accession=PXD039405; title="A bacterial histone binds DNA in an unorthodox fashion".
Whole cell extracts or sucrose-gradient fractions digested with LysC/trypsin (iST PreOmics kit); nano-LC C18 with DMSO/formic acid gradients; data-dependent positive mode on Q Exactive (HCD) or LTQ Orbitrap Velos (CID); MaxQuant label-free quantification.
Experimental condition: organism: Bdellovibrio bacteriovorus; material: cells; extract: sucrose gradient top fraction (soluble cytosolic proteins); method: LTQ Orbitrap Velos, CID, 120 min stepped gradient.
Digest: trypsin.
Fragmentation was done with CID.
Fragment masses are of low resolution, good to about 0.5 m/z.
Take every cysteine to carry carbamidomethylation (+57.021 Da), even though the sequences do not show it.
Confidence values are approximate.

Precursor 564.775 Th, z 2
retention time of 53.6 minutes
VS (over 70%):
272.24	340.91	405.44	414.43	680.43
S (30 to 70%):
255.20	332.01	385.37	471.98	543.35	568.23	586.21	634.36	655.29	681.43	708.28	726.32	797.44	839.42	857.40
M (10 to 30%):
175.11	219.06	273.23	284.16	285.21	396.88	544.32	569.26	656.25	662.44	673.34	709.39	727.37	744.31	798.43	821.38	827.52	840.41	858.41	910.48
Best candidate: EGDFHSALPR
Confidence: 99%
PTMs: none | Formula: C49H73N15O16 | Calculated mass: 1127.5360 Da | Explained intensity: 69% | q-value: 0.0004 | From protein: 2-keto-4-pentenoate hydratase (B9G79_16850, A0A1Z3NCE4) | Position in protein: 70-79 | Taxon: Bdellovibrio bacteriovorus | Measured neutral mass: 1127.535 Da
Peak labels:
  175.11 y(1)
  272.24 y(2)
  284.16 b(3)-H2O
  340.91 y(6)^2+
  385.37 y(3)
  414.43 y(7)^2+
  471.98 y(8)^2+
  543.35 y(5)
  544.32 y(5) M+1
  568.23 b(5)-H2O
  569.26 b(5)-H2O M+1
  586.21 b(5)
  655.29 b(6)-H2O
  656.25 b(6)-H2O M+1
  662.44 y(6)-H2O
  673.34 b(6)
  680.43 y(6)
  681.43 y(6) M+1
  726.32 b(7)-H2O
  727.37 b(7)-H2O M+1
  744.31 b(7)
  827.52 y(7)
  839.42 b(8)-H2O
  840.41 b(8)-H2O M+1
  857.40 b(8)
  858.41 b(8) M+1